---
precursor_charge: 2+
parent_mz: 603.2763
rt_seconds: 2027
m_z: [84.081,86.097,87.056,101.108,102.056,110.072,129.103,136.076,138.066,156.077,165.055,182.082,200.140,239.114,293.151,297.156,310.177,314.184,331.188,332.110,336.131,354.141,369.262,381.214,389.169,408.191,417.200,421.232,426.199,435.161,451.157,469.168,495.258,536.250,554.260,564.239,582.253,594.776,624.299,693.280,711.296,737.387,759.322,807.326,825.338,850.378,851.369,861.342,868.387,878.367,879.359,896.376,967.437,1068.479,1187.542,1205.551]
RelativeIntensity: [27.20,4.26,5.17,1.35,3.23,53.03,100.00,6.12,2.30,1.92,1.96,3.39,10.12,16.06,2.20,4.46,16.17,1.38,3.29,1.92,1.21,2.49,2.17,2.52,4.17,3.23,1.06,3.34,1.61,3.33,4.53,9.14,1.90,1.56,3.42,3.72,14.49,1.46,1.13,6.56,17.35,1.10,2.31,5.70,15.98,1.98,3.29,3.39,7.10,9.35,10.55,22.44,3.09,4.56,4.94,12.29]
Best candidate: HTDDIENAKY
Est. probability: 0.99
Calculated monoisotopic mass: 1204.5360 Da
Precursor error: +1.7 ppm
Explained intensity: 63%
Cleavages seen: 9 of 9
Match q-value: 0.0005
Protein match: Tyrosine-protein phosphatase non-receptor type 14 (PTPN14, Q15678)
Neutral mass: 1204.538 Da
Residues the ladder does not order: none
Annotation:
mz,ion
182.082,y1
310.177,y2
381.214,y3
495.258,y4
624.299,y5
737.387,y6
967.437,y8
1068.479,y9
239.114,b2
354.141,b3
469.168,b4
582.253,b5
711.296,b6
825.338,b7
896.376,b8
293.151,y2-NH3
336.131,b3-H2O
451.157,b4-H2O
564.239,b5-H2O
693.280,b6-H2O
807.326,b7-H2O
878.367,b8-H2O
554.260,a5
1205.551,precursor
200.140,internal AK
314.184,internal NAK
332.110,internal TDD
84.081,imm. K-NH3
86.097,imm. L/I
87.056,imm. N
101.108,imm. K
102.056,imm. E
110.072,imm. H
136.076,imm. Y

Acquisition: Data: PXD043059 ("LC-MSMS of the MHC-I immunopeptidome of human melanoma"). The sample derives from Homo sapiens. Experimental condition: extract: MHC class I immunoprecipitated peptides. Which protease was used? None; the peptides were measured undigested. The spectra were recorded on orbitrap.